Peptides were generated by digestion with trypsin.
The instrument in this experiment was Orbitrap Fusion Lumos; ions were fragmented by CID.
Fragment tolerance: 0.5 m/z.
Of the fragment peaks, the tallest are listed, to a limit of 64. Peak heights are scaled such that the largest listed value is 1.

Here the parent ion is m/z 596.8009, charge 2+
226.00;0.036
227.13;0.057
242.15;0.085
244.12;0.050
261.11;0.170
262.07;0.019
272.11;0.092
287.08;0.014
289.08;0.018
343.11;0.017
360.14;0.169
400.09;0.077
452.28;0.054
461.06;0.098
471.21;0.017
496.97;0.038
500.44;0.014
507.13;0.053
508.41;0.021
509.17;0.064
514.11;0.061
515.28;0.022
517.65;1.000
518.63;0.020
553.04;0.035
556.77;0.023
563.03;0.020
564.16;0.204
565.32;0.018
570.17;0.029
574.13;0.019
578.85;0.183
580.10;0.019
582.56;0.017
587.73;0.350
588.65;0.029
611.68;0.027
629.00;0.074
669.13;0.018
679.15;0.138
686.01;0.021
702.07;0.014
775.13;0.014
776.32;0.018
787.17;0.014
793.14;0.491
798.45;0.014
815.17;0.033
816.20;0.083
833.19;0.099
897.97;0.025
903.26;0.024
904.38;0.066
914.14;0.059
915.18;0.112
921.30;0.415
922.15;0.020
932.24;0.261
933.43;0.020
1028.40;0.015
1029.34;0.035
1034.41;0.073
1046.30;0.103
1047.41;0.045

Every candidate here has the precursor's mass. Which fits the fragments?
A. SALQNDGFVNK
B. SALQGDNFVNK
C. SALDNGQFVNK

A, namely SALQNDGFVNK.

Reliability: very strong, 99%
Labelled peaks: 261.11 is y2; 360.14 is y3; 507.13 is y4; 564.16 is y5; 679.15 is y6; 793.14 is y7; 921.30 is y8; 461.06 is y8^2+; 1034.41 is y9; 517.65 is y9^2+; 272.11 is b3; 400.09 is b4; 514.11 is b5; 629.00 is b6; 686.01 is b7; 833.19 is b8; 932.24 is b9; 1046.30 is b10; 903.26 is y8-H2O; 496.97 is b5-NH3; 815.17 is b8-H2O; 816.20 is b8-NH3; 915.18 is b9-NH3; 1029.34 is b10-NH3; 587.73 is precursor-H2O^2+; 515.28 is b5 isotope; 565.32 is y5 isotope; 922.15 is y8 isotope; 933.43 is b9 isotope; 1047.41 is b10 isotope